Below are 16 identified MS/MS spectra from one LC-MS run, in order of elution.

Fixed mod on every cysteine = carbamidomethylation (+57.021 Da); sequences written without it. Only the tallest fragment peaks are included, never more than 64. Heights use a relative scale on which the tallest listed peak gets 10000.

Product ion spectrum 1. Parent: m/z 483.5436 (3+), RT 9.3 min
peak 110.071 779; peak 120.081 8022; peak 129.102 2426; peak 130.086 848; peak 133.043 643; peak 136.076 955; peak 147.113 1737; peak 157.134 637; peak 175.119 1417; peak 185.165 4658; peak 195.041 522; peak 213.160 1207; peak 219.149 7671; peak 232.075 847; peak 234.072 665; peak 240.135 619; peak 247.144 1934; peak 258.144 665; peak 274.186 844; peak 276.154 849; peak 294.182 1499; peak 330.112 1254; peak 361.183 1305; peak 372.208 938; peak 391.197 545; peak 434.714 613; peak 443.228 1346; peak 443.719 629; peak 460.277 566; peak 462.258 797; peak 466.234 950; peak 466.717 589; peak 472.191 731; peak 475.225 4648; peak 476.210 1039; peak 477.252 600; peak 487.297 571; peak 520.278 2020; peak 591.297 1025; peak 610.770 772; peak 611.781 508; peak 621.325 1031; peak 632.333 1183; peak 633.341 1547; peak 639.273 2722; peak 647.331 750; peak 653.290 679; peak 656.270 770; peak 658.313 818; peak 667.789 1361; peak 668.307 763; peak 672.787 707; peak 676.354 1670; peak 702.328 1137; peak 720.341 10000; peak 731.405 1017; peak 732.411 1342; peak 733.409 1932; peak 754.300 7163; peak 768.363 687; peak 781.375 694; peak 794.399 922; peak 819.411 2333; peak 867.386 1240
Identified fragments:
immonium H 110.071
immonium F 120.081
immonium C(cam) 133.043
y1 175.119
y2 274.186
y7(2+) 466.234
y4 487.297
y9(2+) 610.770
y10(2+) 639.273
y5 647.331
y11(2+) 667.789
y6 794.399
Likeliest peptide: NGGCEHFCNVVR
Certainty: 99%

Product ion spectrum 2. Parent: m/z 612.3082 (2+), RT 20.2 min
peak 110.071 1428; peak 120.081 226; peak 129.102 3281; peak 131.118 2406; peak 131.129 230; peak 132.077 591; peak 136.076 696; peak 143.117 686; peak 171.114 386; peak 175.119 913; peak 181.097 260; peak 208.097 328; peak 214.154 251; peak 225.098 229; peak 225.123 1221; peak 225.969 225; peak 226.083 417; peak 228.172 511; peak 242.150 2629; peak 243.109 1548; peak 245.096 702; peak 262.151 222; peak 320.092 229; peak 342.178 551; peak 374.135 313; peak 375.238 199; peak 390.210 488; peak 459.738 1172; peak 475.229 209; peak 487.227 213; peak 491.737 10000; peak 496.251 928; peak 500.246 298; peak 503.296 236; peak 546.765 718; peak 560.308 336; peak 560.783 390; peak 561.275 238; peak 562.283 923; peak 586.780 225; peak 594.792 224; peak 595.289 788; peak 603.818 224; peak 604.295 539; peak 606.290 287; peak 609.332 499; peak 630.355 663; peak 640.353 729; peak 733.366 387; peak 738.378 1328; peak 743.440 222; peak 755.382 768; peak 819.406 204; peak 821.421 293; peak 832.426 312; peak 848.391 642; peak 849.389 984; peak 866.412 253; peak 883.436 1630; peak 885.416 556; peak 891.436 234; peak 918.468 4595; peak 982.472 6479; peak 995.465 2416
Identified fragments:
immonium Y 136.076
y1 175.119
a2 214.154
b2-NH3 225.123
b2 242.150
internal PM[Oxidation] 245.096
internal PM[Oxidation]E 374.135
y8-CH4SO(2+) 459.738
y8(2+) 491.737
y4 496.251
y9-H2O(2+) 546.765
y5 609.332
y6 738.378
y7-CH4SO 821.421
y7 885.416
y8-CH4SO 918.468
y8 982.472
Likeliest peptide: LQPM[Oxidation]EISAYR
Certainty: 99%

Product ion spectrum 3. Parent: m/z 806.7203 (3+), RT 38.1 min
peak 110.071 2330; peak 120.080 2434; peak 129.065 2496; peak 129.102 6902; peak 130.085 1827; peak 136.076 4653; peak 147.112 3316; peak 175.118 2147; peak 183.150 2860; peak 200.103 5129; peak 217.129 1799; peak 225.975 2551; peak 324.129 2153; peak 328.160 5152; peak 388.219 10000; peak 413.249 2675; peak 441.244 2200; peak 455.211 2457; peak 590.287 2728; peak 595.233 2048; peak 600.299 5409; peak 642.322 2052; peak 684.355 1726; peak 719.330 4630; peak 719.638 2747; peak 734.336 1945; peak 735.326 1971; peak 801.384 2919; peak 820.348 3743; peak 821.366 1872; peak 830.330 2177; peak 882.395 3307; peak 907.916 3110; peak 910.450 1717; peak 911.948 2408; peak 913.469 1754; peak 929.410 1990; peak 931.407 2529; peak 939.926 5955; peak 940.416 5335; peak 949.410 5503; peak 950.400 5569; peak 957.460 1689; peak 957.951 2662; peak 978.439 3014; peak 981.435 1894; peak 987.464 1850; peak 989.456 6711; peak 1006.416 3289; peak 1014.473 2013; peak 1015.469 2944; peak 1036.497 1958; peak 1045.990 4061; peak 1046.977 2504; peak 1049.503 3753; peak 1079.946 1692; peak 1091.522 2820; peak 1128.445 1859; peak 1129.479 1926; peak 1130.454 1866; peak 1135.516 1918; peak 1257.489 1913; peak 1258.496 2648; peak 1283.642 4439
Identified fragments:
immonium H 110.071
immonium F 120.080
b2 129.065
y1-H2O 129.102
y1-NH3 130.085
y1 147.112
b3 200.103
b4 328.160
a5 413.249
b5 441.244
y16-NH3(2+) 931.407
y17(2+) 989.456
y18(2+) 1045.990
y9 1049.503
Likeliest peptide: AGAQIVGVNCHFDPM[Oxidation]TCVQAVK
Certainty: 90%

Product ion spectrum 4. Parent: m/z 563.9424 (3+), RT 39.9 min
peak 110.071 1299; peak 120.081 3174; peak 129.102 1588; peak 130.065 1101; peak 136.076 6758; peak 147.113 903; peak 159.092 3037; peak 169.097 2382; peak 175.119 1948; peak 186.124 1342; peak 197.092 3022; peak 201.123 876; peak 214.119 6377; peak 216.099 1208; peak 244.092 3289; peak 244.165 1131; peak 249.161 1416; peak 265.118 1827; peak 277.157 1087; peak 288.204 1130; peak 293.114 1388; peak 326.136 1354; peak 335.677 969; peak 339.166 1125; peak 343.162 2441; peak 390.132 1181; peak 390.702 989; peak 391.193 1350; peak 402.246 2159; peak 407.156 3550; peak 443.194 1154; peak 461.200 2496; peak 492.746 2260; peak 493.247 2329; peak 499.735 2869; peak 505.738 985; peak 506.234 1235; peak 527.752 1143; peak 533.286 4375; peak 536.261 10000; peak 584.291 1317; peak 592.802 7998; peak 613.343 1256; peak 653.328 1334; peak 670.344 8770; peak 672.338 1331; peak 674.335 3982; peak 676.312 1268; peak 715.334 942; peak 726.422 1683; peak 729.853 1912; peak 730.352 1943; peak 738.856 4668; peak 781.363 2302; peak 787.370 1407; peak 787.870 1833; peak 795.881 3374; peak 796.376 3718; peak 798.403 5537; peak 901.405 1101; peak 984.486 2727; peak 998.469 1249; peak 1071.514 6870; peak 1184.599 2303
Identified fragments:
immonium H 110.071
immonium Y 136.076
immonium W 159.092
y1 175.119
a2 186.124
b2-NH3 197.092
internal LS 201.123
b2 214.119
internal NE-CO 216.099
internal NE 244.092
internal YL-CO 249.161
internal EY-CO 265.118
internal YL 277.157
y2 288.204
internal EY 293.114
b3-NH3 326.136
y5(2+) 335.677
b3 343.162
y6-NH3(2+) 391.193
y3 402.246
internal NEY 407.156
y7(2+) 492.746
y7(2+) M+1 493.247
y8-NH3(2+) 527.752
y4 533.286
y8(2+) 536.261
y9-NH3(2+) 584.291
y9(2+) 592.802
y5 670.344
y10(2+) 674.335
y11-H2O(2+) 729.853
y11-H2O(2+) M+1 730.352
y11(2+) 738.856
y12-NH3(2+) 787.370
y12-NH3(2+) M+1 787.870
y12(2+) 795.881
y12(2+) M+1 796.376
y6 798.403
y7 984.486
y8 1071.514
y9 1184.599
Likeliest peptide: VNEYLSWQHMNLR
Certainty: 99%

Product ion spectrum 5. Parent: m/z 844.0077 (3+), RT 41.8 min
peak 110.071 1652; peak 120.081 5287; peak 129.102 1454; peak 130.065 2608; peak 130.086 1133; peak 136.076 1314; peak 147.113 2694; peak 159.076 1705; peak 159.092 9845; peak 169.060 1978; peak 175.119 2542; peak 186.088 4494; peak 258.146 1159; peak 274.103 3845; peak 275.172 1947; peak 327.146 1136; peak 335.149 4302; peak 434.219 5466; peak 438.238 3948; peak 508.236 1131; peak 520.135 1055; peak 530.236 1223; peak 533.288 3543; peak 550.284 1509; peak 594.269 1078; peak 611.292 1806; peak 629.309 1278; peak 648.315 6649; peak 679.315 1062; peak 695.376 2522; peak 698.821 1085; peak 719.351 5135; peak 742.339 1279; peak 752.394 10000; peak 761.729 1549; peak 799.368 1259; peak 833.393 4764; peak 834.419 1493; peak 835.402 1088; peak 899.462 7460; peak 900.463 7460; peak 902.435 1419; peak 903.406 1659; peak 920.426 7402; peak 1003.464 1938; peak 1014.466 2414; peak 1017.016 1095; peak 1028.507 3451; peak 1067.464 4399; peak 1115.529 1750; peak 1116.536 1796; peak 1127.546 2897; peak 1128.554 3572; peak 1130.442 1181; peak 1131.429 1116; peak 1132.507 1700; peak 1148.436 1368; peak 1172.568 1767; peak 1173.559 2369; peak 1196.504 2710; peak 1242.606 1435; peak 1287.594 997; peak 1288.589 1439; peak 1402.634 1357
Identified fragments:
internal GT 159.076
immonium W 159.092
b2-NH3 169.060
y1 175.119
b2 186.088
internal GTV 258.146
y2 335.149
y3 434.219
internal CDDE 520.135
b5 530.236
y4 533.288
b6-H2O 611.292
b6 629.309
y5 648.315
y6 719.351
y7 833.393
y8-NH3 903.406
y8 920.426
y9-CH4SO 1003.464
y9 1067.464
y10-CH4SO 1132.507
b10 1148.436
y10 1196.504
Likeliest peptide: GQWGTVCDDEWEM[Oxidation]SNADVVCR
Certainty: 99%

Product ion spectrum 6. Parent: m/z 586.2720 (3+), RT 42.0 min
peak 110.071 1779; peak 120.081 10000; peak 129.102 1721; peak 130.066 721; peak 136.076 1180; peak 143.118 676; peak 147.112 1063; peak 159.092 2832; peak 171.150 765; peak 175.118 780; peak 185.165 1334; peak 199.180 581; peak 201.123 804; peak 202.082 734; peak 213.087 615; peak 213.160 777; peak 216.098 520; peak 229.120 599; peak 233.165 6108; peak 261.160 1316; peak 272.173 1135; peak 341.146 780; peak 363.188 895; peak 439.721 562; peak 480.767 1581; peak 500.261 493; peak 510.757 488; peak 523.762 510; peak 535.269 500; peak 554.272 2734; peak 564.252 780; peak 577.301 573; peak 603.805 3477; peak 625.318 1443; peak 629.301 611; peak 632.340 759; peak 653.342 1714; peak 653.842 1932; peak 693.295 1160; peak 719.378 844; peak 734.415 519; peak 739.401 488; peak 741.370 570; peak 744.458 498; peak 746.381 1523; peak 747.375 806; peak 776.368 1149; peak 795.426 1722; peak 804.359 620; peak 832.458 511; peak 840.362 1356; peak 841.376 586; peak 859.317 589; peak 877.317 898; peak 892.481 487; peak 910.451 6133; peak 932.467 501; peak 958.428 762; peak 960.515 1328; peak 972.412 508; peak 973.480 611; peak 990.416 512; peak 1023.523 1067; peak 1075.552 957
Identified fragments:
immonium F 120.081
y1 175.118
a2 233.165
b2 261.160
y4 564.252
y5-CH4SO 629.301
y5 693.295
y6-CH4SO 776.368
y6 840.362
Likeliest peptide: LFDQGGDAIFEQM[Oxidation]NR
Certainty: 90%

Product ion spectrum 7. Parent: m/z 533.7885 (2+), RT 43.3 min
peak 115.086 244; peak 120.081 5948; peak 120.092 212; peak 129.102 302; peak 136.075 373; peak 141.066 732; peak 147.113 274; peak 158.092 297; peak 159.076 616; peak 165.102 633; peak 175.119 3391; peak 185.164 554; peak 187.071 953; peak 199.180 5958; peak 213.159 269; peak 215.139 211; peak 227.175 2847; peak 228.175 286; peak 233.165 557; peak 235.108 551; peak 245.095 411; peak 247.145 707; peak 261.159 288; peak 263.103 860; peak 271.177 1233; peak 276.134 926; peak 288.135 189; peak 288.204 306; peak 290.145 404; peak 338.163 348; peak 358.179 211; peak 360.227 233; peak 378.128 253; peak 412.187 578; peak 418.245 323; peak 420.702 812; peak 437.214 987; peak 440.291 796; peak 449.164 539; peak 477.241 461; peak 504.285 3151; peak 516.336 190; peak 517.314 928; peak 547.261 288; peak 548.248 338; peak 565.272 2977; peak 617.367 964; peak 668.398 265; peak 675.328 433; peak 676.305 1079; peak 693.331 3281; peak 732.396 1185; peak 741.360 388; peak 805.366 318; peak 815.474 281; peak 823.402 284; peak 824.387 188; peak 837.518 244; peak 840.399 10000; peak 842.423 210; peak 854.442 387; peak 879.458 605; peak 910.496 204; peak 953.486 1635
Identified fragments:
immonium F 120.081
y1-NH3 158.092
y1 175.119
a2 199.180
b2 227.175
internal LF-CO 233.165
internal FD-CO 235.108
internal LF 261.159
internal FD 263.103
internal FQ 276.134
y2 290.145
y5-H2O(2+) 338.163
y6-NH3(2+) 412.187
y6(2+) 420.702
y3 437.214
y7(2+) 477.241
y4-H2O 547.261
y4-NH3 548.248
y4 565.272
y5-NH3 676.305
y5 693.331
y6 840.399
y7 953.486
Likeliest peptide: LLFQQFDR
Certainty: 99%
Probably mixed in: ADFDIPM[Oxidation]IK, 2+, precursor 533.27. Ions: y1 147.113, b2 187.071, b4 449.164, y4 504.285, y5 617.367, y6 732.396, y7 879.458

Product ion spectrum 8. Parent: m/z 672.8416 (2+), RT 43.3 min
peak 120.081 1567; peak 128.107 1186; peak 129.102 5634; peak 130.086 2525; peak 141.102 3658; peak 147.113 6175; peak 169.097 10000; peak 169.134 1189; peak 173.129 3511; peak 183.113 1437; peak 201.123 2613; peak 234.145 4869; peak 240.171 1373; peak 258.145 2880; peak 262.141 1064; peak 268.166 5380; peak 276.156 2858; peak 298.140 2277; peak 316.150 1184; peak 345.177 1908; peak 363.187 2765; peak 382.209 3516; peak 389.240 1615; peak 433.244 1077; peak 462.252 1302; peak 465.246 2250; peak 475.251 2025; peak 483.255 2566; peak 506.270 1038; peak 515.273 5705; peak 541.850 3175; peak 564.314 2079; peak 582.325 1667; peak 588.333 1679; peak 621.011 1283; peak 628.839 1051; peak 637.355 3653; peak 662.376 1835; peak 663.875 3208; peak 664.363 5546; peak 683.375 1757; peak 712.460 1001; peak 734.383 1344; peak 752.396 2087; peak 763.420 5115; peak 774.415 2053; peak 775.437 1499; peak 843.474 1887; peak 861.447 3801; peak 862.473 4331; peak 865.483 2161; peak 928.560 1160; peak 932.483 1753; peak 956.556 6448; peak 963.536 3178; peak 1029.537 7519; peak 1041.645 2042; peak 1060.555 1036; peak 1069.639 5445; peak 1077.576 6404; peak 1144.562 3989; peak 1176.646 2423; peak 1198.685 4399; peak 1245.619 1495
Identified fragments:
y1-H2O 129.102
y1-NH3 130.086
y1 147.113
a2 173.129
b2-H2O 183.113
b2 201.123
y2 262.141
b3-H2O 298.140
b3 316.150
y4 475.251
y9-H2O(2+) 506.270
y9(2+) 515.273
y5 588.333
y6 774.415
y7 861.447
y8 932.483
y9 1029.537
y10 1144.562
y11 1245.619
Likeliest peptide: VTDPASWINVDK
Certainty: 99%
Probably mixed in: FDTLRPLIIEK, 2+, precursor 672.90. Ions: y2 276.156, y3 389.240, y6 712.460, b7 843.474, b8 956.556, b9 1069.639, b10 1198.685

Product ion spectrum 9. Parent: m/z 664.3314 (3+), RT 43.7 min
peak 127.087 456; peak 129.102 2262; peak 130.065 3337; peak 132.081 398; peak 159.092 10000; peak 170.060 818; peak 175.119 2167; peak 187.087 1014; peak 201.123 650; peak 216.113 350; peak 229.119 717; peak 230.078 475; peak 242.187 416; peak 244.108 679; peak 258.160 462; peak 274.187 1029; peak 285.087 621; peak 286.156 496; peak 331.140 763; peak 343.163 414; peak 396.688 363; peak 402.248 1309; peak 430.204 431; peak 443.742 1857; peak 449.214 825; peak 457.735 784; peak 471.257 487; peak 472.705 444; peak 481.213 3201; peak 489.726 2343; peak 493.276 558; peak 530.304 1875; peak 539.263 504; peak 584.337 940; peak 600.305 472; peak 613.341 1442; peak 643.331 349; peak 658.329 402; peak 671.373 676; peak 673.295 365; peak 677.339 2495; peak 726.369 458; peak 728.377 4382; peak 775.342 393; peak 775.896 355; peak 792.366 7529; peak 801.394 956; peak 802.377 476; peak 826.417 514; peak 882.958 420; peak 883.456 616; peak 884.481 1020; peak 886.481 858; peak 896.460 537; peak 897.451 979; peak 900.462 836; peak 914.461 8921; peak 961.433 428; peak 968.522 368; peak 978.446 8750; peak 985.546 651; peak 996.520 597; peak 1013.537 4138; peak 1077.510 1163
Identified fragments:
immonium W 159.092
y1 175.119
internal IS 201.123
internal GW-CO 216.113
internal DN 230.078
b2 242.187
internal GW 244.108
internal WV-CO 258.160
y2 274.187
internal WV 286.156
internal SGW 331.140
internal DNI 343.163
y6(2+) 396.688
y3 402.248
b8(2+) 457.735
b4 471.257
y7-NH3(2+) 481.213
y7(2+) 489.726
y4 530.304
y8(2+) 539.263
b5 584.337
b10(2+) 600.305
y5-CH4SO 613.341
precursor-H2O(3+) 658.329
b6 671.373
y5 677.339
y6-NH3 775.342
y6 792.366
a8 886.481
b8-H2O 896.460
b8-NH3 897.451
b8 914.461
y7-NH3 961.433
y7 978.446
a9 985.546
b9-NH3 996.520
b9 1013.537
y8 1077.510
Likeliest peptide: IKDNISGWVWDM[Oxidation]QQVR
Certainty: 98%

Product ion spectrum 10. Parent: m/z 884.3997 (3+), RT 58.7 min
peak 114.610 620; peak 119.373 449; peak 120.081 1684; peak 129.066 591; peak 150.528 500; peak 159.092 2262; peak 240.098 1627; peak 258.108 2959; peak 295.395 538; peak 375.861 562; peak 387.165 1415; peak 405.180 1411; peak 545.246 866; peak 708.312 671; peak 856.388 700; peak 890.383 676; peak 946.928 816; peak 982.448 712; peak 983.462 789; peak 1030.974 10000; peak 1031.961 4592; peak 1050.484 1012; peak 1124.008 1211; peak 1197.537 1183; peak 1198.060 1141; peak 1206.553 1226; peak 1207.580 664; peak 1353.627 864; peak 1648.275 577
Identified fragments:
immonium F 120.081
immonium W 159.092
b2-H2O 240.098
b2 258.108
b3-H2O 387.165
b3 405.180
internal PAICEH 708.312
y16(2+) 890.383
y17(2+) 946.928
y18(2+) 982.448
y19(2+) 1030.974
y10 1050.484
y20(2+) 1124.008
y21(2+) 1197.537
y12 1206.553
y13 1353.627
Likeliest peptide: EQFWPAICEHFGVEASGDESSIR
Certainty: 90%

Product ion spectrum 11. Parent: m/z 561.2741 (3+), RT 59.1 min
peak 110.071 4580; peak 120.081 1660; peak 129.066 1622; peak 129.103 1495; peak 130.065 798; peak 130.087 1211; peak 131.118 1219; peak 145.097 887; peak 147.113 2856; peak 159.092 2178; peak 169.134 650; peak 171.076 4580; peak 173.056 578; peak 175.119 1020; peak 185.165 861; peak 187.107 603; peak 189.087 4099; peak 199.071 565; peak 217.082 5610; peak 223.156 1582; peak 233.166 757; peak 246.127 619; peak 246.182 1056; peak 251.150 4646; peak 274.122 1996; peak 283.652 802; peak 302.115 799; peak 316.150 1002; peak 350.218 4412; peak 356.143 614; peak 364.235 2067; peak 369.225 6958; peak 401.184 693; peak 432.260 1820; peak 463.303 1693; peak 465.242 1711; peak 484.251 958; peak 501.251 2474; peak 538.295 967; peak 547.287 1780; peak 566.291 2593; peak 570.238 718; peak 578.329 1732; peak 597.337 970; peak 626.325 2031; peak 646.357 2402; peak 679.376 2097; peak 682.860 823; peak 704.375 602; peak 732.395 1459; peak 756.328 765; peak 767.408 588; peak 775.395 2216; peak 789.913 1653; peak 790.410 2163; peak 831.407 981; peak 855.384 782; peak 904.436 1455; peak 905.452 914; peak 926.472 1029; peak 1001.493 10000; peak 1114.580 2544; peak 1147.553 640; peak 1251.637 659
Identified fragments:
immonium F 120.081
y1 175.119
a2 246.127
b2 274.122
y3 369.225
y4 484.251
y5 597.337
b6 704.375
y7-CH4SO 767.408
y7 831.407
Likeliest peptide: LCFIGLM[Oxidation]SM[Oxidation]IDPPR
Certainty: 90%
Probably mixed in: TDVLHLPEEVDWVK, 3+, precursor 560.63. Ions: y1 147.113, b2 217.082, y2 246.182, b3 316.150, y3 432.260, y4 547.287, b5 566.291, y5 646.357, b6 679.376, y6 775.395, y7 904.436, y8 1001.493, y9 1114.580, y10 1251.637

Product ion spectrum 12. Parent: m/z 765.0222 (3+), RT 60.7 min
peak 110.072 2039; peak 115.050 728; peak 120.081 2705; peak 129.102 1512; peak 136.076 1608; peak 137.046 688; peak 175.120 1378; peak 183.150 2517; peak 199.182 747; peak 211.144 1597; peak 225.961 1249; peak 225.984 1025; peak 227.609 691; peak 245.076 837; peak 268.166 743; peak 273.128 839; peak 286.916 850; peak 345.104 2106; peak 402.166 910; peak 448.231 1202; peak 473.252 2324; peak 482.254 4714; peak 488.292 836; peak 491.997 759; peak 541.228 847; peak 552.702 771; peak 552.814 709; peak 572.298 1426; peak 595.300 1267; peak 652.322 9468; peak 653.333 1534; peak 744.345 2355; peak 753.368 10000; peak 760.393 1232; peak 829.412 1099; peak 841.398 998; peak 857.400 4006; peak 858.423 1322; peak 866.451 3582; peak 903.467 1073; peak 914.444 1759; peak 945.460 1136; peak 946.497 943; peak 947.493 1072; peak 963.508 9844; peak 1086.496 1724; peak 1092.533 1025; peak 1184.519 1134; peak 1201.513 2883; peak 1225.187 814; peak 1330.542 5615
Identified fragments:
internal GG 115.050
immonium F 120.081
y1 175.120
internal PL-CO 183.150
internal PL 211.144
internal DE 245.076
internal GGDD 345.104
y3 448.231
y8-H2O(2+) 473.252
y8(2+) 482.254
b5-NH3 541.228
y4 595.300
y5 652.322
b6 744.345
y6 753.368
b7 857.400
y7 866.451
b8 914.444
y8 963.508
b10 1086.496
y9 1092.533
b11 1201.513
b12 1330.542
Likeliest peptide: KGEENWLGGDDEPLTGFSWR
Certainty: 99%

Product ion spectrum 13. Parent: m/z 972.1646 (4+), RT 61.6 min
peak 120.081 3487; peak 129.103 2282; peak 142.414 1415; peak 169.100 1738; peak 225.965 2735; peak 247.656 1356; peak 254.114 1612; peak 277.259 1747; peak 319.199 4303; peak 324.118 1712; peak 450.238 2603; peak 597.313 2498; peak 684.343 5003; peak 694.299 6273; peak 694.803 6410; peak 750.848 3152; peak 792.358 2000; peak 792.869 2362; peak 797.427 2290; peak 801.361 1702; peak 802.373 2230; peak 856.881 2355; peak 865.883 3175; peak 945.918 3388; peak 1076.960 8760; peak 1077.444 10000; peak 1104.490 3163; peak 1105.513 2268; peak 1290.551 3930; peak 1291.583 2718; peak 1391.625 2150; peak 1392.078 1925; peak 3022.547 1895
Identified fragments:
immonium F 120.081
y1-H2O 129.103
y3 319.199
y4 450.238
y5 597.313
y6 684.343
b11(2+) 694.299
b11(2+) M+1 694.803
b12(2+) 750.848
b13-H2O(2+) 792.358
y7 797.427
b13(2+) 801.361
b14-H2O(2+) 856.881
b14(2+) 865.883
b15(2+) 945.918
b17(2+) 1076.960
y9 1104.490
y11 1290.551
y12 1391.625
Likeliest peptide: YEEHTIHNTFDITECFDPSSATGECM[Oxidation]LSFMTAK
Certainty: 90%

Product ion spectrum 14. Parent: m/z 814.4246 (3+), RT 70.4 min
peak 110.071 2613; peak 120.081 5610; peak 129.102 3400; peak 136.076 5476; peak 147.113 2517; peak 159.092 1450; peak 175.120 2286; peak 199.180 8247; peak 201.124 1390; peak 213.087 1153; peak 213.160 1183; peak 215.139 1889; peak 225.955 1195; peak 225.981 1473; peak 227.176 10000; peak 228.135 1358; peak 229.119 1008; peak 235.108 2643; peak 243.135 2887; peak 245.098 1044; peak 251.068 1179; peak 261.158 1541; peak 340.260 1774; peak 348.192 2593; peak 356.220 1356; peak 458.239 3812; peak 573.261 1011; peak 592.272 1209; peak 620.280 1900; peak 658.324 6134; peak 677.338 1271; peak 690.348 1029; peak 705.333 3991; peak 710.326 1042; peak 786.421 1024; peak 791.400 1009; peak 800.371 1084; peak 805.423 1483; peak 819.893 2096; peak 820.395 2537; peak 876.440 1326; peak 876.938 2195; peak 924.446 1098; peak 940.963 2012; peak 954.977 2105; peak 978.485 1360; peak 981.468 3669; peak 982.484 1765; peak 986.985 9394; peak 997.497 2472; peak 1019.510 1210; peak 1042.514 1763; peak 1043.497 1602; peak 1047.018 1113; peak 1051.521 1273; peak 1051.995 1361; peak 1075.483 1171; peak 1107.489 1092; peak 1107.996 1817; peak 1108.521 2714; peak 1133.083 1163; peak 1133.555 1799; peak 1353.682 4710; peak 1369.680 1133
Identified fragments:
immonium H 110.071
immonium Y 136.076
y1 175.120
b2 235.108
b3 348.192
internal LEL 356.220
y4 458.239
y5 573.261
y13(2+) 690.348
y6 710.326
y16(2+) 819.893
y16(2+) M+1 820.395
y17(2+) 876.440
y17(2+) M+1 876.938
y8 924.446
y18(2+) 940.963
y9 981.468
y19(2+) 997.497
y20(2+) 1047.018
b22(2+) 1133.555
Likeliest peptide: YALVLELGSDGELVGTLHDPEGR at M+1
Certainty: 90%

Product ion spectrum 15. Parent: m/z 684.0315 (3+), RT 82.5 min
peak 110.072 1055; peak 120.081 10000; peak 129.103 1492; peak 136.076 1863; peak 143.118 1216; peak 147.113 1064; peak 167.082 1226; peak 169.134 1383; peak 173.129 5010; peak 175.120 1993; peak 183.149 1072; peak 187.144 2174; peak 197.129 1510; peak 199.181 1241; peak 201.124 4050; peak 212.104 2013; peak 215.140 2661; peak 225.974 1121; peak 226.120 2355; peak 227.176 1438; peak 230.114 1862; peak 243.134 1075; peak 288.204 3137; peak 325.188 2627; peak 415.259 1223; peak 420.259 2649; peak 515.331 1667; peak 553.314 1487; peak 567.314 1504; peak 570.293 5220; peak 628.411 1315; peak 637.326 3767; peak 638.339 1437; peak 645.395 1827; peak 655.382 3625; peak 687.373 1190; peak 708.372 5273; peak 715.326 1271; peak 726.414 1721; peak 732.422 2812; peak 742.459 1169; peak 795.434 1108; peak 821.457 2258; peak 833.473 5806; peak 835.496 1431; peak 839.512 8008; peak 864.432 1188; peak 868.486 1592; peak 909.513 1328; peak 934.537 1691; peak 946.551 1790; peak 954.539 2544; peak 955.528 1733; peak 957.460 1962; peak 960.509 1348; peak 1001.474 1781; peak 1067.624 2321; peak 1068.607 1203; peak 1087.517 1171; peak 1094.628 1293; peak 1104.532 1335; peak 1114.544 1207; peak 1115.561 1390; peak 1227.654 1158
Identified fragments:
immonium F 120.081
y1-H2O 129.103
y1 147.113
b2-H2O 212.104
b2 230.114
b3-H2O 325.188
y6 645.395
b6 715.326
y7 732.422
y8 833.473
y9 946.551
b8 957.460
b9 1104.532
Likeliest peptide: TQLDQEIEFLTSSIGQLK
Certainty: 90%
Probably mixed in: SLLTPLNLEIDPNIQIVR, 3+, precursor 683.40. Ions: y1 175.120, b2 201.124, b4 415.259, y4 515.331, y5 628.411, y6 742.459, y7 839.512, y8 954.539, y9 1067.624

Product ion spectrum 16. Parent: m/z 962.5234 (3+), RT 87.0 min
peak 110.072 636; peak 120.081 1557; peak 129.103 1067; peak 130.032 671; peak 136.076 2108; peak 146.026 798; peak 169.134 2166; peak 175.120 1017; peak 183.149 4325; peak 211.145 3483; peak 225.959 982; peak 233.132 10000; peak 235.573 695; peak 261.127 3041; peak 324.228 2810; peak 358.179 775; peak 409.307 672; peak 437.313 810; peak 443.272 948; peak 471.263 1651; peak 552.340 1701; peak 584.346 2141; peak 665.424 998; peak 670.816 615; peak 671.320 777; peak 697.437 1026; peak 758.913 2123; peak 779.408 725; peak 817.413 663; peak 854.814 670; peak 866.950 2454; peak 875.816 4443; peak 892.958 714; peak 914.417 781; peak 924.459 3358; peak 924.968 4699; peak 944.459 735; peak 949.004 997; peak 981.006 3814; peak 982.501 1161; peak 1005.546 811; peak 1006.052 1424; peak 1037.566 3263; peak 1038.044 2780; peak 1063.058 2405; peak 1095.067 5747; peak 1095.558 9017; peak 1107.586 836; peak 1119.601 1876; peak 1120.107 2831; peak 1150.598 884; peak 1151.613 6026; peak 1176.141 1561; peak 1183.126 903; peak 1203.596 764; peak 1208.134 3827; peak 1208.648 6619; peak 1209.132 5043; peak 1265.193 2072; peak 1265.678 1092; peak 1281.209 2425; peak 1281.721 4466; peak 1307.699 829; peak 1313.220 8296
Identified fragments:
y1 175.120
a2 233.132
b2 261.127
internal LPI 324.228
b3 358.179
internal LPIL 437.313
a4 443.272
b4 471.263
internal PILLD 552.340
b5 584.346
internal PILLDL 665.424
b6 697.437
y13(2+) 758.913
y15(2+) 866.950
y23(3+) 875.816
y16(2+) 924.459
y16(2+) M+1 924.968
y17-CH4SO(2+) 949.004
y17(2+) 981.006
y18-CH4SO(2+) 1005.546
y18-CH4SO(2+) M+1 1006.052
y18(2+) 1037.566
y19-CH4SO(2+) 1063.058
y19(2+) 1095.067
y20-CH4SO(2+) 1119.601
y20-CH4SO(2+) M+1 1120.107
y20(2+) 1151.613
y21-CH4SO(2+) 1176.141
y21(2+) 1208.134
y23-CH4SO(2+) 1281.209
y23-CH4SO(2+) M+1 1281.721
y23(2+) 1313.220
Likeliest peptide: M[Oxidation]LPILLDLLDTDSDM[Oxidation]ELRPLTGLLR
Certainty: 90%

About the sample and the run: Sample organism: Scophthalmus maximus. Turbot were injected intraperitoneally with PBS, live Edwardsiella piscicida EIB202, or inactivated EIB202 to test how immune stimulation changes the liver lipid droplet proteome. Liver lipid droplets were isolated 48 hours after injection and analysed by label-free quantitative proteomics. The protein sample was treated with trypsin for digestion. Spectra were acquired by HCD fragmentation; the instrument was Q Exactive HF.